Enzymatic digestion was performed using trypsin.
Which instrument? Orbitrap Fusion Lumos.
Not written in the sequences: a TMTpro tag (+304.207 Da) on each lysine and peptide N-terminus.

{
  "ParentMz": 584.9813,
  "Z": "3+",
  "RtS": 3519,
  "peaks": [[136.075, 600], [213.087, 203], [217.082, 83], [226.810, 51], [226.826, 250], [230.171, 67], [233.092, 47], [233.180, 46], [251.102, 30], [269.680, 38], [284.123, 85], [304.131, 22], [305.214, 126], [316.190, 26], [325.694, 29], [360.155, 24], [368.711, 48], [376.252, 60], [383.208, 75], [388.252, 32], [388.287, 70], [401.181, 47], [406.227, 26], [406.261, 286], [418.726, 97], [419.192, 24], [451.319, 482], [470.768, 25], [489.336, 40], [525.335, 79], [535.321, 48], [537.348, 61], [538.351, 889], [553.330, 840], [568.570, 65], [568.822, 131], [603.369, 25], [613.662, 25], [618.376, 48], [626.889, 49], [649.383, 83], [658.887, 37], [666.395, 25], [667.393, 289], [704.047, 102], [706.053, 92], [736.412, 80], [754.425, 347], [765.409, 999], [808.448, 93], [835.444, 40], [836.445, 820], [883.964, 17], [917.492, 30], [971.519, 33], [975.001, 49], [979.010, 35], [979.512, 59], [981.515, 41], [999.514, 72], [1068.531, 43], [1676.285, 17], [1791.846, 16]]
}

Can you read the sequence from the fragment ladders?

With a charge of 3+, the precursor at m/z 584.9813 amounts to 1751.922 Da as a neutral molecule.

The y series is read from the C-terminus and starts from water plus a proton (19.018):
y1 451.319: +432.301 = K(+304.21)
y2 538.351: +87.032 = S
y3 667.393: +129.042 = E
y4 754.425: +87.032 = S
y5 917.492: +163.067 = Y
The gap from the last y ion to the whole peptide (MH+) is 835.44, which corresponds to an open gap

b ions, from the N-terminus, starting at a proton (1.007):
b1 406.261: +405.254 = T with the terminal +304.21
b2 553.330: +147.069 = F
b4 765.409: +212.079 = maybe D + P; order not shown
b5 836.445: +71.036 = A
b6 999.514: +163.069 = Y

So far the sequence reads TF[gap 212.079]AYSESK, with masses in place of the unread parts.

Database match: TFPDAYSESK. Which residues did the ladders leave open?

The gap of 212.079 is PD, calculated 212.080.
Whole peptide: calculated 1751.923 Da, measured 1751.922.

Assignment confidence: confident, 99%
Identified fragments: y1 (451.319), y2 (538.351), y2^2 (269.680), y3 (667.393), y4 (754.425), y5 (917.492), b1 (406.261), b2 (553.330), b4 (765.409), b5 (836.445), b6 (999.514), y3-H2O (649.383), y4-H2O (736.412), y4-H2O^2 (368.711), b2-H2O (535.321), b7-H2O (1068.531), a2 (525.335), a5 (808.448), a6 (971.519), int. PD (213.087), int. SE (217.082), int. YS-H2O (233.092), int. YS (251.102), int. PDA (284.123), int. FPD (360.155), imm. Y (136.075), intact tag (305.214)